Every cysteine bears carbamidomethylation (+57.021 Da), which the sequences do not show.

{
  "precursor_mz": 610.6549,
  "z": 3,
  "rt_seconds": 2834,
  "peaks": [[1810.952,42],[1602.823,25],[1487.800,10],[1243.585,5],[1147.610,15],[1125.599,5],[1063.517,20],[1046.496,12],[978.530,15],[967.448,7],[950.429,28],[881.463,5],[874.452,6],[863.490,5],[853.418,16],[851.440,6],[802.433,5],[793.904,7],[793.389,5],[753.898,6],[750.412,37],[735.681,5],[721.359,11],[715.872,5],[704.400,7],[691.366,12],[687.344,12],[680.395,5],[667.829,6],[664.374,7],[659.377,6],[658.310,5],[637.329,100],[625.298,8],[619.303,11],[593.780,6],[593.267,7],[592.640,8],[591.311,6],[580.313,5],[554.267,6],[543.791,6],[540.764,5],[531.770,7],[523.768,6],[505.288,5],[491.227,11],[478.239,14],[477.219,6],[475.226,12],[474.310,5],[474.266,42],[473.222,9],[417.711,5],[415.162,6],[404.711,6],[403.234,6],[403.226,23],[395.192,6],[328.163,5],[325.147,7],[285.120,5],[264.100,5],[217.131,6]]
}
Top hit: QVDFSKFDLIYAGAQK
Confidence in the match: 99%
Competing matches: none close
Mass error: +3.8 ppm | Share of listed intensity explained: 53% | Cleavages seen: 10 of 15 | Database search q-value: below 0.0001 | Source protein: Phosphoserine aminotransferase (serC, A0A3M7LCU4) | Protein positions: 178-193 | Taxon: Chryseobacterium nematophagum | Precursor neutral mass: 1828.943 Da
Marked peaks: 403.226 y4, 474.266 y5, 637.329 y6, 750.412 y7, 863.490 y8, 978.530 y9, 1125.599 y10, 1487.800 y13, 1602.823 y14, 851.440 y15++, 967.448 b8, 540.764 b9++, 793.389 y14-NH3++, 325.147 b3-H2O, 687.344 b6-H2O, 417.711 b7-H2O++, 950.429 b8-NH3, 475.226 b8-H2O++, 1063.517 b9-NH3, 531.770 b9-H2O++, 328.163 int. AGAQ

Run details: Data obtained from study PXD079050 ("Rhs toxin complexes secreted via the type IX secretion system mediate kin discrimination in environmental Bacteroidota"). Organism(s): Chryseobacterium nematophagum. Sample details: material: culture supernatant (secreted proteins); time: overnight culture; extract: TCA precipitation. Digestion of the proteins employed trypsin. Spectra from timsTOF HT.